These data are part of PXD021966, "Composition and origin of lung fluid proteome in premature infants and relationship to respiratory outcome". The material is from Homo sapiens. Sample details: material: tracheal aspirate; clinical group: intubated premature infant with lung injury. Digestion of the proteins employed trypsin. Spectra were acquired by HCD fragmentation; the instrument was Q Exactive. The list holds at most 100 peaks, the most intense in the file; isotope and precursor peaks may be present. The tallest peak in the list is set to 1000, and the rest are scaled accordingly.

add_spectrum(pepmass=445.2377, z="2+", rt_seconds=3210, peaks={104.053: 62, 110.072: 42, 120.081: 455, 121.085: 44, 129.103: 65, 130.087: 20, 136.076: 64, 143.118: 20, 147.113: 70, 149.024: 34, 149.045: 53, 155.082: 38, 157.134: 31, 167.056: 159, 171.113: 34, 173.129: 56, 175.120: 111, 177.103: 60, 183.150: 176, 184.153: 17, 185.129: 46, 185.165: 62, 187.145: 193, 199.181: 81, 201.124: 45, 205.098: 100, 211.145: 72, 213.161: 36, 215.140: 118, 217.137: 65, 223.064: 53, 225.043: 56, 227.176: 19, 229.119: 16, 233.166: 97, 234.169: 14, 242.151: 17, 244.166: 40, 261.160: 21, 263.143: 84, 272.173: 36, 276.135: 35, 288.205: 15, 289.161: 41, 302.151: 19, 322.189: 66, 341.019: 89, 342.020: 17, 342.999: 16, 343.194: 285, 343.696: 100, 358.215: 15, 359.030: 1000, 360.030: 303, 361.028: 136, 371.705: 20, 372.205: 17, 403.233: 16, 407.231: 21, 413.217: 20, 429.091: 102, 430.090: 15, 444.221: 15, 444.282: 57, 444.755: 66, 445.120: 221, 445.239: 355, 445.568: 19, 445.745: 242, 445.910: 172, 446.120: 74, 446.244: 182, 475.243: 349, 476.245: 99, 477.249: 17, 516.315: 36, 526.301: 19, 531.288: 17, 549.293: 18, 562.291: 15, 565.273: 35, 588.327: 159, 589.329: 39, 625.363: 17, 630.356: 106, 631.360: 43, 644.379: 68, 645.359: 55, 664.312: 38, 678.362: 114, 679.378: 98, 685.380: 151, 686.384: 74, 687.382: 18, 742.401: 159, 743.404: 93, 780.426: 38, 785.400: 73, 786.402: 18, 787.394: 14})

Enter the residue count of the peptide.
Length: 7 residues.

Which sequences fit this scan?
  FGPIWNR (prob. 0.99)

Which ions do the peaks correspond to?
175.120 y1 | 289.161 y2 | 475.243 y3 | 588.327 y4 | 685.380 y5 | 343.194 y5^2+ | 742.401 y6 | 371.705 y6^2+ | 205.098 b2 | 302.151 b3 | 177.103 a2 | 445.239 precursor^2+ | 120.081 Imm-F | 121.085 Imm-F isotope | 343.696 y5^2+ isotope | 372.205 y6^2+ isotope | 445.745 precursor^2+ isotope | 446.244 precursor^2+ 2nd isotope | 476.245 y3 isotope | 477.249 y3 2nd isotope | 589.329 y4 isotope | 686.384 y5 isotope | 687.382 y5 2nd isotope | 743.404 y6 isotope

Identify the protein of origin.
Glucose-6-phosphate 1-dehydrogenase (G6PD, P11413), residues 221 to 227.

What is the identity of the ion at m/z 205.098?
What appears at m/z 205.098 is b2, namely the first 2 residues (FG), charge 1+.

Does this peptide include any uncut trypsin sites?
Zero.